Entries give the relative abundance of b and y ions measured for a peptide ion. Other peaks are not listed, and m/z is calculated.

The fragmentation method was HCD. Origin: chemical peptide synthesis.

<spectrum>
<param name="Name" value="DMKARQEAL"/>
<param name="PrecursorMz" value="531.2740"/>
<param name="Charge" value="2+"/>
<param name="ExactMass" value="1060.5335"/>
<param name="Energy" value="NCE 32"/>
<mz>687.378 815.473 473.761 408.240 465.727 430.208 132.102 616.341 859.409 930.446 203.139 247.075 602.308 446.207 365.687 730.366 460.240</mz>
<intensity>100 65 47 40 30 23 21 17 14 12 11 8 6 5 4 4 2</intensity>
<ann>"y6" "y7" "y8 2+" "y7 2+" "b8 2+" "b7 2+" "y1" "y5" "b7" "b8" "y2" "b2" "b5" "b4" "b6 2+" "b6" "y4"</ann>
</spectrum>

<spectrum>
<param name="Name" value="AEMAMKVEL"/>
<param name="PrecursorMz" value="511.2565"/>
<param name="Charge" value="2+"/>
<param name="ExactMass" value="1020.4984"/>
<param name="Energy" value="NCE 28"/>
<mz>201.087 821.426 690.385 619.348 132.102 488.308 411.217 890.411 332.127 761.368 403.165 534.205 261.145 360.213 950.469</mz>
<intensity>100 87 62 42 27 22 21 21 20 14 12 4 3 2 2</intensity>
<ann>"b2" "y7" "y6" "y5" "y1" "y4" "y7 2+" "b8" "b3" "b7" "b4" "b5" "y2" "y3" "y8"</ann>
</spectrum>

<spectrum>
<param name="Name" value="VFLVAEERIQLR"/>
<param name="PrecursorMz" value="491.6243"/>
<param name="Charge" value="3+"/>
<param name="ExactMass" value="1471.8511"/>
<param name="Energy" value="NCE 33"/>
<mz>613.864 557.322 687.399 507.788 247.144 343.227 407.748 175.119 360.228 472.270 529.346</mz>
<intensity>100 38 34 20 15 11 8 6 3 2 1</intensity>
<ann>"y10 2+" "y9 2+" "y11 2+" "y8 2+" "b2" "y5 2+" "y6 2+" "y1" "b3" "y7 2+" "y4"</ann>
</spectrum>

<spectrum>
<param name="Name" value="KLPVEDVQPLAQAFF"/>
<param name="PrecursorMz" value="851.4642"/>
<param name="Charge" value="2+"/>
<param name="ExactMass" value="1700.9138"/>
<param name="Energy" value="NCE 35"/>
<mz>313.155 909.504 503.782 166.086 455.256 781.445 242.186 1190.678 595.843 695.390 560.324 682.377 793.424 1119.641 391.226 567.350 384.192 438.307 659.872 339.239 921.483 1318.737 1006.557 1389.774</mz>
<intensity>100 91 45 37 32 23 22 19 16 16 15 14 14 14 9 9 7 7 5 3 3 3 2 2</intensity>
<ann>"y2" "b8" "b9 2+" "y1" "b8 2+" "b7" "b2" "b11" "b11 2+" "b13 2+" "b10 2+" "b6" "y7" "b10" "b7 2+" "b5" "y3" "b4" "b12 2+" "b3" "y8" "b12" "b9" "b13"</ann>
</spectrum>

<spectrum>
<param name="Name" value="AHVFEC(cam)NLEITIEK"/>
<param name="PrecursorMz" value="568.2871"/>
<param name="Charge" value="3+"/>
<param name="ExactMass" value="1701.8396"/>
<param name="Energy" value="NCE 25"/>
<mz>732.414 603.371 858.356 490.287 584.283 845.498 744.313 308.172 429.682 455.240 486.224 276.155 389.239 971.440 372.660 209.103 959.541 1100.483 147.113 423.253 292.645 302.189 550.745 560.289</mz>
<intensity>100 81 62 36 33 24 17 13 13 12 12 10 10 10 9 8 8 8 6 6 4 4 3 3</intensity>
<ann>"y6" "y5" "b7" "y4" "b5" "y7" "b6" "b3" "b7 2+" "b4" "b8 2+" "y2" "y3" "b8" "b6 2+" "b2" "y8" "b9" "y1" "y7 2+" "b5 2+" "y5 2+" "b9 2+" "y9 2+"</ann>
</spectrum>

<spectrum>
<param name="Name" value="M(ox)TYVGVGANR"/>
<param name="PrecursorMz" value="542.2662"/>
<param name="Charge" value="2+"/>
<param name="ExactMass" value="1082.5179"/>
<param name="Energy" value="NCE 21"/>
<mz>573.310 672.379 249.090 417.220 835.442 511.222 412.154 516.289 667.312 418.225 568.244 936.490 360.199 289.162</mz>
<intensity>100 54 45 43 41 32 31 12 9 8 7 5 4 3</intensity>
<ann>"y6" "y7" "b2" "y4" "y8" "b4" "b3" "y5" "b6" "y8 2+" "b5" "y9" "y3" "y2"</ann>
</spectrum>

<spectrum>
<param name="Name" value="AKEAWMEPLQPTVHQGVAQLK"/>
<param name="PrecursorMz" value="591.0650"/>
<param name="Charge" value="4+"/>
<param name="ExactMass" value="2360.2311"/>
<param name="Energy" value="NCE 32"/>
<mz>589.338 758.436 846.381 1177.669 615.382 717.339 880.500 440.754 586.298 505.960 743.441 260.197 147.113 540.812 1056.518 200.139 400.219 459.293 472.221 490.288 329.182 393.228 709.909 423.694 653.367 979.568 388.255 1080.616 359.173 902.446 943.434 372.224 1305.727</mz>
<intensity>100 25 25 21 17 17 17 15 15 13 12 9 8 8 8 7 7 7 6 6 5 5 5 4 4 4 3 3 2 2 2 1 1</intensity>
<ann>"y11 2+" "y14 2+" "b7" "y11" "y6" "b6" "y8" "y8 2+" "b5" "y14 3+" "y7" "y2" "y1" "y10 2+" "b9" "b2" "b4" "y4" "b8 2+" "y9 2+" "b3" "y11 3+" "y13 2+" "b7 2+" "y12 2+" "y9" "y3" "y10" "b6 2+" "b16 2+" "b8" "y7 2+" "y12"</ann>
</spectrum>

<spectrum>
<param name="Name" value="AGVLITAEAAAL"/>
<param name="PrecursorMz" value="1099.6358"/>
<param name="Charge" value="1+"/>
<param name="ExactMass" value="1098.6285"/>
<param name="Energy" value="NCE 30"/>
<mz>341.218 228.134 454.302 826.467 755.430 897.504 555.350 626.387</mz>
<intensity>100 64 59 55 50 31 27 23</intensity>
<ann>"b4" "b3" "b5" "b9" "b8" "b10" "b6" "b7"</ann>
</spectrum>